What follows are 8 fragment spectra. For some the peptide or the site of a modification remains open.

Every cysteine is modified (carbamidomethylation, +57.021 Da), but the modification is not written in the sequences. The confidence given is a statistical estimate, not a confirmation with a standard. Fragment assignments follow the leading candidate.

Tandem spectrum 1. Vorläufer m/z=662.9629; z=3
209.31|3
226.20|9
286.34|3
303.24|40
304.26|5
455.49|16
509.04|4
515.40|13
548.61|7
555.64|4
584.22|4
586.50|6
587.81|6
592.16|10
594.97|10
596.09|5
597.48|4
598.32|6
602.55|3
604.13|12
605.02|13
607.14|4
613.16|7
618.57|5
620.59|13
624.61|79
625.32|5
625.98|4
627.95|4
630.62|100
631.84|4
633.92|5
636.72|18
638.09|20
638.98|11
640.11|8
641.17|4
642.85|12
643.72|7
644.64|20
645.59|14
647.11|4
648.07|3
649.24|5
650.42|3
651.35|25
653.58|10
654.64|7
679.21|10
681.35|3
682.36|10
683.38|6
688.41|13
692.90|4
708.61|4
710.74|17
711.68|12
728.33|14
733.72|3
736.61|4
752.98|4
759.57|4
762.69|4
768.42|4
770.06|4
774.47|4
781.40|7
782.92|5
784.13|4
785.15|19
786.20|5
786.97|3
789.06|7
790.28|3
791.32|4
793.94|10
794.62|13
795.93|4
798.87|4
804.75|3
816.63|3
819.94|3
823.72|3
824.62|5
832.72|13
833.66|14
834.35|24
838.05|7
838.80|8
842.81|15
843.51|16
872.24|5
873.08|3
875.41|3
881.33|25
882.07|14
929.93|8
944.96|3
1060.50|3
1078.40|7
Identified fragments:
| m/z | ion |
|---|---|
| 630.62 | precursor-H3PO4^3 |
| 303.24 | y2 |
| 881.33 | y14^2 |
| 710.74 | y11^2 |
| 455.49 | y7^2 |
| 842.81 | b14^2 |
| 620.59 | y15^3 |
| 794.62 | y12^2 |
| 832.72 | y14-H3PO4^2 |
| 515.40 | y4 |
| 604.13 | b10^2 or b11-H3PO4^2 |
| 594.97 | b10-H2O^2 |
| 793.94 | b14-H3PO4^2 |
| 653.58 | b11^2 or y10-H2O^2 |
| 682.36 | y5 |
| 226.20 | b2 |
| 929.93 | y15^2 |
| 781.40 | y6 |
| 584.22 | y5-H3PO4 |
| 681.35 | b7-H3PO4 |
Peptide: KPSSS(ph)PDLWKVS(ph)PDQR - 0.65; KPSS(ph)SPDLWKVS(ph)PDQR - 0.30; KPS(ph)SSPDLWKVS(ph)PDQR - 0.05
Too few site-determining ions to place the modification firmly.
Source protein: Chromosome alignment-maintaining phosphoprotein 1 (Champ1, Q8K327); Position in protein: 430-445

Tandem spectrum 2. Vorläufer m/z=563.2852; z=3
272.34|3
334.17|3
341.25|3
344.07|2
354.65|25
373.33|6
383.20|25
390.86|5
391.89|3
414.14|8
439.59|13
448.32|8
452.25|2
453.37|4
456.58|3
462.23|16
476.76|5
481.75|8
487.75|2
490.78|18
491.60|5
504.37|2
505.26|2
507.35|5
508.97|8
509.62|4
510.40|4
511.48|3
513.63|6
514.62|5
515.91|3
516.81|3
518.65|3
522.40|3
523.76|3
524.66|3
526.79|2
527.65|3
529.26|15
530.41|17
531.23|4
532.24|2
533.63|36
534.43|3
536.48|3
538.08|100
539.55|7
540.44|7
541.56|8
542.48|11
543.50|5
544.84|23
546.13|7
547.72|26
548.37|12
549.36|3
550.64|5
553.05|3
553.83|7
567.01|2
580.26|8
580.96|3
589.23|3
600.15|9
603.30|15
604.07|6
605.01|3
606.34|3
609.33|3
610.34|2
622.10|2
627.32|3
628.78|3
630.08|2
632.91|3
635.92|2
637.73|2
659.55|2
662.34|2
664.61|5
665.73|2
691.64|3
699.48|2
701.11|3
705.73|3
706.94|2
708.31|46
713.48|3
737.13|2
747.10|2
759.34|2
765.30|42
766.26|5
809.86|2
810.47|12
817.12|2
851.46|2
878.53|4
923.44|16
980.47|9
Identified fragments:
| m/z | ion |
|---|---|
| 708.31 | y6 |
| 765.30 | y7 |
| 383.20 | y7^2 |
| 354.65 | y6^2 |
| 544.84 | y10^2 |
| 490.78 | b10^2 |
| 530.41 | b11-H2O^2 |
| 923.44 | b9 |
| 462.23 | b9^2 |
| 529.26 | b5 |
| 439.59 | y8^2 |
| 810.47 | b8 |
| 980.47 | b10 |
| 600.15 | b6 |
| 580.26 | y11^2 |
| 766.26 | y7 M+1 |
Peptide: DKEGVAPLLGPAS(ph)PTR - 0.95; DKEGVAPLLGPASPT(ph)R - 0.05
Too few site-determining ions to place the modification firmly.
Calculated monoisotopic mass: 1686.8342 Da; Precursor mass error: -0.3 ppm; Source protein: Kinase (Itpkb, B2RXC2); Position in protein: 235-250; Order not fixed by the main ion series: D1-V5, P7-L8, P11-R16

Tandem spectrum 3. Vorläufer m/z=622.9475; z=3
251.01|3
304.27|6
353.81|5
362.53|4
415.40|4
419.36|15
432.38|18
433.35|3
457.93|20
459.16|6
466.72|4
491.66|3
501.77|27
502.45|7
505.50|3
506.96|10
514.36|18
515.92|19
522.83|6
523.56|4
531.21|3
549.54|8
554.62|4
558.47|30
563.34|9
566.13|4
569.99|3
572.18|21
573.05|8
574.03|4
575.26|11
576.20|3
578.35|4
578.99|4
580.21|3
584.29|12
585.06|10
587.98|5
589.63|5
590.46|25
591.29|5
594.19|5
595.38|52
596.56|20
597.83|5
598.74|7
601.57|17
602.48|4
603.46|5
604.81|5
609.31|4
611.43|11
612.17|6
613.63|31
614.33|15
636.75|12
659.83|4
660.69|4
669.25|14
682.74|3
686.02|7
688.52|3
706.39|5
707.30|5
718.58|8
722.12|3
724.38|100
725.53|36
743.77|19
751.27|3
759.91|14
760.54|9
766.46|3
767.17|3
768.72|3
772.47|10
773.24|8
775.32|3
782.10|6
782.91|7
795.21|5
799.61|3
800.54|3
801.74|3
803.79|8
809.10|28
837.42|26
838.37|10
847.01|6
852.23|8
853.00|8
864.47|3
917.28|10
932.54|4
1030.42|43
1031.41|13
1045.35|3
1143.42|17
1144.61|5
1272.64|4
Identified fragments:
| m/z | ion |
|---|---|
| 724.38 | y5 |
| 595.38 | y4 |
| 1030.42 | b8 |
| 809.10 | y12^2 |
| 837.42 | y6 |
| 590.46 | precursor-H3PO4^3 |
| 572.18 | b9^2 |
| 596.56 | y4 M+1 |
| 515.92 | b8^2 |
| 432.38 | y3 |
| 1143.42 | b9 |
| 419.36 | y6^2 |
| 669.25 | b11-H3PO4^2 or y10^2 |
| 759.91 | y12-H3PO4^2 |
| 1031.41 | b8 M+1 |
| 636.75 | b10^2 |
| 611.43 | y9^2 |
| 506.96 | b8-H2O^2 or y12-H3PO4^3 |
| 917.28 | b7 |
| 838.37 | y6 M+1 |
| 304.27 | y2 |
| 847.01 | b13^2 |
| 706.39 | y5-H2O |
| 587.98 | b10-H3PO4^2 |
| 1144.61 | b9 M+1 |
| 1272.64 | b10 |
| 531.21 | b4 |
Peptide: YSS(ph)LDRDLIEYQER - 0.95
Calculated monoisotopic mass: 1865.8197 Da; Precursor mass error: +0.5 ppm; Source protein: DENN domain-containing protein 2A (Dennd2a, Q8C4S8); Position in protein: 542-555; Order not fixed by the main ion series: Y1-S2, S3-L4, R6-D7

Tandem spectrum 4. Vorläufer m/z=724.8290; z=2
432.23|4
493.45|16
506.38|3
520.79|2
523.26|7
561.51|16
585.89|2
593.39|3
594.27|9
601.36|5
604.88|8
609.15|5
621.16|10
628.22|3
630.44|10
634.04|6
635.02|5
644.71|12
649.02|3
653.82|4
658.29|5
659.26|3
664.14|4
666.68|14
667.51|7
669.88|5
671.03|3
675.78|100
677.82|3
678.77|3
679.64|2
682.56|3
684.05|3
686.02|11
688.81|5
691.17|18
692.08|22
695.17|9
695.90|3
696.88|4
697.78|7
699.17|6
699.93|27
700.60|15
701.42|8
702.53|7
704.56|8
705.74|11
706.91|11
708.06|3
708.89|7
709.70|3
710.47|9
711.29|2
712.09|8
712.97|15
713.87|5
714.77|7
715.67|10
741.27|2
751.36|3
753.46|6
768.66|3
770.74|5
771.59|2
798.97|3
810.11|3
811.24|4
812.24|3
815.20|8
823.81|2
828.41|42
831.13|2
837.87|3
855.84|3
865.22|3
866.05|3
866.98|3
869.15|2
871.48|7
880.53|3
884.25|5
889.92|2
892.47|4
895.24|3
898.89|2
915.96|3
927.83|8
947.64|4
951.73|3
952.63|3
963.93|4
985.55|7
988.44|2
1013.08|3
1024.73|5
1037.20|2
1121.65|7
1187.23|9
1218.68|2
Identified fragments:
| m/z | ion |
|---|---|
| 675.78 | precursor-H3PO4^2 |
| 828.41 | y8 |
| 561.51 | y11^2 |
| 644.71 | y6 or y12^2 |
| 621.16 | b5 |
| 523.26 | b5-H3PO4 |
| 1121.65 | y11 |
| 1024.73 | y10 |
| 593.39 | a5 |
Peptide: CS(ph)PPVPSPLASEK - 0.99
Calculated monoisotopic mass: 1447.6418 Da; Precursor mass error: +1.1 ppm; Source protein: Ubiquitin carboxyl-terminal hydrolase 10 (Usp10, P52479); Position in protein: 358-370; Order not fixed by the main ion series: C1-S2, P4-V5, P6-K13

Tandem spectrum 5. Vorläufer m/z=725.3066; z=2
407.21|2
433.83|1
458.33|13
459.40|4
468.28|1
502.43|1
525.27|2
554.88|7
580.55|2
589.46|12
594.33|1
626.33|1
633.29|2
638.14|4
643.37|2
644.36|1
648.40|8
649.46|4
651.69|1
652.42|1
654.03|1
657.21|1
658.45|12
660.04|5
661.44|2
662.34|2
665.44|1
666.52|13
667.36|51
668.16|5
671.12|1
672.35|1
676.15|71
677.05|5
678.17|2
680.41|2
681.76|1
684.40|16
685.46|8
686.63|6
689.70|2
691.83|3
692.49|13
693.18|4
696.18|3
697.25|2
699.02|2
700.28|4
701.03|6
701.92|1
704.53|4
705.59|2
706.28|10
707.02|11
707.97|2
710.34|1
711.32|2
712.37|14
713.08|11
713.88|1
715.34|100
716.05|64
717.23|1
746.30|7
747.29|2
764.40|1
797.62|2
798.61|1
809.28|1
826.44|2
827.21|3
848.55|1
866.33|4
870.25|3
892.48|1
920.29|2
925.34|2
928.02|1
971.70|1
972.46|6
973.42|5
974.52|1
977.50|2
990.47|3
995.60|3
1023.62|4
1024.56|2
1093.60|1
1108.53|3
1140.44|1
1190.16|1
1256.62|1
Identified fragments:
| m/z | ion |
|---|---|
| 676.15 | precursor-H3PO4^2 |
| 716.05 | precursor-H2O^2 |
| 589.46 | y10-H3PO4^2 |
| 554.88 | y9^2 |
| 866.33 | y7 |
| 995.60 | y8 |
| 827.21 | b8-H3PO4 |
| 1108.53 | y9 |
| 662.34 | y5 |
| 925.34 | b8 |
Peptide: SSS(ph)LEGFHSQYK - 0.95
Calculated monoisotopic mass: 1448.5973 Da; Precursor mass error: +0.9 ppm; Source protein: GRB2-associated-binding protein 1 (Gab1, Q9QYY0); Position in protein: 418-429; Order not fixed by the main ion series: S1-S3, G6-F7, S9-K12

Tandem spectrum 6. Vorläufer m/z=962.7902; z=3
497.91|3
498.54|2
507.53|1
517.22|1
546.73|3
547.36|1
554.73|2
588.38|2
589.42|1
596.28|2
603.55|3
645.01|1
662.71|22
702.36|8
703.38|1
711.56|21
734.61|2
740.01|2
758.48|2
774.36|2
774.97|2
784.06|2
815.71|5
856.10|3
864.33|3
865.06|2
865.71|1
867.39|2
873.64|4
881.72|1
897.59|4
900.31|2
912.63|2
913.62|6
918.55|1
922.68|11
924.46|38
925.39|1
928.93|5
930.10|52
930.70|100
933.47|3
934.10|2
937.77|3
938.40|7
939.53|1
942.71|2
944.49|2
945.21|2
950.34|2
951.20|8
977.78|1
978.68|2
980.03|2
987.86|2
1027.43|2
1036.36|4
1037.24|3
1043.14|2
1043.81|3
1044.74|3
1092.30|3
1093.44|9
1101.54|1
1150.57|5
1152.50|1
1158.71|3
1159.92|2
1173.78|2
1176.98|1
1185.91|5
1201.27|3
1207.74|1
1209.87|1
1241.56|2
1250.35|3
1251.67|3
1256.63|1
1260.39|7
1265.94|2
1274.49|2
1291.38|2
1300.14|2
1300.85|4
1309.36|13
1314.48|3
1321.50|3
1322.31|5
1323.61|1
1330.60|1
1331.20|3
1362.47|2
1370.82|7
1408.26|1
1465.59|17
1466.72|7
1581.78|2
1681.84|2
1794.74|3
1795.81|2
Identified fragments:
| m/z | ion |
|---|---|
| 930.10 | precursor-H3PO4^3 |
| 662.71 | b12-H3PO4^2 |
| 711.56 | b12^2 |
| 1465.59 | y13 |
| 1309.36 | y23^2 |
| 922.68 | b16^2 |
| 1093.44 | b19^2 |
| 1260.39 | y23-H3PO4^2 |
| 1370.82 | b24^2 |
| 1466.72 | y13 M+1 |
| 1185.91 | b21^2 |
| 873.64 | b16-H3PO4^2 |
| 1158.71 | y10 |
| 603.55 | b10^2 |
| 1250.35 | b22^2 |
| 1043.81 | y9 |
| 1201.27 | b22-H3PO4^2 |
| 497.91 | b9-H3PO4^2 |
| 987.86 | b18-H3PO4^2 |
| 554.73 | b10-H3PO4^2 |
Peptide: LRPS(ph)RSAEDLTDGSYDDILNAEQLK - 0.55; LRPSRS(ph)AEDLTDGSYDDILNAEQLK - 0.40
Too few site-determining ions to place the modification firmly.
Source protein: Armadillo repeat-containing protein 10 (Armc10, Q9D0L7); Position in protein: 38-62

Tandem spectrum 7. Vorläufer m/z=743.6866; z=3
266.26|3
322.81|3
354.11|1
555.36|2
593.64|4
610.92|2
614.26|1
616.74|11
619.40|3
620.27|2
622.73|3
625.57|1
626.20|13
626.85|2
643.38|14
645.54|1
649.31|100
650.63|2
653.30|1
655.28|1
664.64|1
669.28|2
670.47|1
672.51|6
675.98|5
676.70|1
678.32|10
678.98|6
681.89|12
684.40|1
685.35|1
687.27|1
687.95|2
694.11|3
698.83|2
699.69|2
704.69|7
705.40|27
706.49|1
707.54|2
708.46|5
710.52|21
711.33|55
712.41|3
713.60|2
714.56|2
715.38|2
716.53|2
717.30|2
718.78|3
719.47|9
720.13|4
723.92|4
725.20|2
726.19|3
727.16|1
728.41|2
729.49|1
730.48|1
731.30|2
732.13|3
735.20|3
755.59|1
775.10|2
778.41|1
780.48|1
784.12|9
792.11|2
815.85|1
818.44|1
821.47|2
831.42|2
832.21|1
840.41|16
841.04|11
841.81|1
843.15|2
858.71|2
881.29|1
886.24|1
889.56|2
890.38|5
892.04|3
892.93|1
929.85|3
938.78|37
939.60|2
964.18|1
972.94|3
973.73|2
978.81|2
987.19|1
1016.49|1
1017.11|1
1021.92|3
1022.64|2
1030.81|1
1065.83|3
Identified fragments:
| m/z | ion |
|---|---|
| 649.31 | y16-H3PO4^3 |
| 711.33 | precursor-H3PO4^3 |
| 938.78 | y15^2 |
| 710.52 | y11-H2O^2 |
| 840.41 | y13^2 |
| 626.20 | y15^3 or y5-H2O |
| 681.89 | y16^3 |
| 678.32 | y17-H3PO4^3 |
| 719.47 | y11^2 |
| 784.12 | y12^2 |
| 619.40 | y9^2 |
| 972.94 | y16-H3PO4^2 |
| 1021.92 | y16^2 |
| 322.81 | y5^2 |
| 889.56 | y15-H3PO4^2 |
Peptide: VSS(ph)PVLETVQQRT(ph)PSRER - 0.65; VSS(ph)PVLETVQQRTPS(ph)RER - 0.30
Too few site-determining ions to place the modification firmly.
Source protein: Serine/arginine repetitive matrix protein 2 (Srrm2, Q8BTI8); Position in protein: 1358-1375

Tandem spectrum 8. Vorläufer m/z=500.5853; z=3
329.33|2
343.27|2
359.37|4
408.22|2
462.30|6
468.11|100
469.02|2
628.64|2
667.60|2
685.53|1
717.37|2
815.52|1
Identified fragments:
| m/z | ion |
|---|---|
| 468.11 | precursor-H3PO4^3 |
| 359.37 | y6-H3PO4^2 |
| 343.27 | b6^2 |
| 717.37 | y6-H3PO4 |
Peptide: KREGITPWAS(ph)FK - 0.90
Calculated monoisotopic mass: 1498.7334 Da; Precursor mass error: +0.5 ppm; Source protein: A-kinase anchor protein 12 (Akap12, Q9WTQ5); Position in protein: 589-600; Order not fixed by the main ion series: K1-T6, P7-K12

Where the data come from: Sample from Mus musculus. The study asks whether chitinase-like protein 3 (CHIL3), secreted by endothelial colony-forming cells, acts as a niche factor for neural stem cells. Mouse secondary neurospheres were cultured with recombinant CHIL3 or with control medium plus FGF-2 and EGF for 3 or 7 days, and their phosphoproteomes were compared by label-free nanoLC-MS/MS. Proteins extracted from secondary neurospheres, digested, phosphopeptides enriched by HAMMOC (hydroxy acid-modified metal oxide chromatography), label-free nanoLC-MS/MS on LTQ Orbitrap, Mascot search, phosphopeptide peak areas clustered. Digested with trypsin. Analysis was carried out on LTQ Orbitrap. Fragment m/z values are accurate only to about 0.5.